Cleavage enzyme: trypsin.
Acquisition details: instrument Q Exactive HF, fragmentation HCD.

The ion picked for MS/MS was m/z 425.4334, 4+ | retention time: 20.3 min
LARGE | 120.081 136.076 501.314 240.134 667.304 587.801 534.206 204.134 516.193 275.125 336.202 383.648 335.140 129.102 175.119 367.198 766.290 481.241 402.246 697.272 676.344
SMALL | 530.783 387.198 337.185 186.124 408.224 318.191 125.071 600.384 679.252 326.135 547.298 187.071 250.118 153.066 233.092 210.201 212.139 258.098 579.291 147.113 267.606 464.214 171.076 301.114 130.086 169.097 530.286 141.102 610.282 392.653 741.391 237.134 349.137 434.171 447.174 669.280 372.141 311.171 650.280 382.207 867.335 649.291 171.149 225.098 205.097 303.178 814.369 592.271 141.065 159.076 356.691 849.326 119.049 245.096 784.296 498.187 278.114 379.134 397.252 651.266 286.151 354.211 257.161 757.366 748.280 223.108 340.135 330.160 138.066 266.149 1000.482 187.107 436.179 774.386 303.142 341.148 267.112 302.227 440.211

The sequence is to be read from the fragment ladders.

The precursor at m/z 425.4334, charge 4+, has a neutral mass of 1697.704 Da.

y series, read from the C-terminus, starting from water plus a proton (19.018):
y1 147.113: +128.095 = K
y2 204.134: +57.021 = G
y3 367.198: +163.064 = Y
y4 481.241: +114.043 = N
y5 610.282: +129.041 = E
y6 667.304: +57.022 = G
y7 814.369: +147.065 = F
Last y ion to whole peptide (MH+): 884.34 = residues not identified by this step

Stepping through the b ions from the N-terminus, beginning from a proton (1.007):
b2 275.125: +274.118 = perhaps H + H
b4 447.174: +172.049 = tentatively D + G, order unknown
b5 534.206: +87.032 = S
b6 697.272: +163.066 = Y
b7 784.296: +87.024 = S

From b 784.296, y 814.369 and the neutral mass: 101.05 = T

Combined: <gap 274.118><gap 172.049>SYSTFGENYGK. These steps give only the mass of each gap.

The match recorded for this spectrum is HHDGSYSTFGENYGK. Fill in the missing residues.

Gap 274.118 -> HH (274.118)
Gap 172.049 -> DG (172.048)
Calculated mass 1697.707 Da; observed 1697.704 Da.

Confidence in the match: secure
Ions assigned: 120.08: F immonium; 129.10: y1-H2O; 130.09: y1-NH3; 136.08: Y immonium; 138.07: b2^2; 147.11: y1; 159.08: int. GE-CO; 186.12: y2-H2O; 187.07: int. GE; 187.11: y2-NH3; 204.13: y2; 205.10: int. FG; 233.09: b6^3; 250.12: int. NY-CO; 267.61: b5^2; 275.13: b2; 278.11: int. NY; 301.11: int. GEN; 340.14: b6-H2O^2; 349.14: b6^2; 367.20: y3; 372.14: b3-H2O; 383.65: b7-H2O^2; 392.65: b7^2; 434.17: b8-H2O^2; 447.17: b4; 464.21: y4-NH3; 481.24: y4; 516.19: b5-H2O; 534.21: b5; 592.27: y5-H2O; 610.28: y5; 649.29: y6-H2O; 650.28: y6-NH3; 667.30: y6; 679.25: b6-H2O; 697.27: b6; 766.29: b7-H2O; 784.30: b7; 814.37: y7; 867.34: b8-H2O
Probably co-isolated: HVVPNEVVVQR [z=3] - 175.12: y1; 237.13: b2; 303.18: y2; 336.20: b3; 402.25: y3; 501.31: y4; 547.30: b5; 600.38: y5; 676.34: b6